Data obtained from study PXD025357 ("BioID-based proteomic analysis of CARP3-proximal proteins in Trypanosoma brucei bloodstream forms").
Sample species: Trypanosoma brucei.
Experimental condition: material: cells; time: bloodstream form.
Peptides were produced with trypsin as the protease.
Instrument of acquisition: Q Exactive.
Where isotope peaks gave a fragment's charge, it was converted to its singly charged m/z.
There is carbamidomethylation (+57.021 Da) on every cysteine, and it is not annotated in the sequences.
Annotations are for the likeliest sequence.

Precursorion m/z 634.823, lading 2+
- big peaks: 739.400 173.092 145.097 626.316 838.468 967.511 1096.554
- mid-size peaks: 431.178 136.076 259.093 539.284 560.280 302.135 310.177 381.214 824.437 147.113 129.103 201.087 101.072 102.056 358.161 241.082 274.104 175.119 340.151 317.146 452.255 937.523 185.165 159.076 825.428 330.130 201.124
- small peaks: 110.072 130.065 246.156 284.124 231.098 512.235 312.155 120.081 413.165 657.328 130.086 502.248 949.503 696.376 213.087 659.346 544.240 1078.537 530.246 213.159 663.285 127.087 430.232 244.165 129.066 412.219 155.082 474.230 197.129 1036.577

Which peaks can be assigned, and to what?
imm. E = 102.056, y1-H2O = 129.103, y1-NH3 = 130.086, imm. Y = 136.076, a2 = 145.097, y1 = 147.113, b2-H2O = 155.082, internal-SA = 159.076, b2 = 173.092, internal-VL-CO = 185.165, internal-AE = 201.087, internal-LS = 201.124, internal-VL = 213.159, internal-EE-CO = 231.098, internal-EE-H2O = 241.082, internal-EE = 259.093, b3-H2O = 284.124, b3 = 302.135, y2 = 310.177, internal-SSAA = 317.146, internal-AEE = 330.130, internal-EEV-H2O = 340.151, internal-EEV = 358.161, y3 = 381.214, b4-H2O = 413.165, b4 = 431.178, y4 = 452.255, a5 = 502.248, b5-H2O = 512.235, b5 = 530.246, y5 = 539.284, y6 = 626.316, y7 = 739.400, y8 = 838.468, y9-H2O = 949.503, y9 = 967.511, y10-H2O = 1078.537, y10 = 1096.554

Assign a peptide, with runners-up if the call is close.
TAEEVLSSAAYK - firm, 99%

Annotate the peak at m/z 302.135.
Peak m/z 302.135 -> b3: the first 3 residues (TAE), charge 1+.

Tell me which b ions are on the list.
b2, b3, b4 and b5.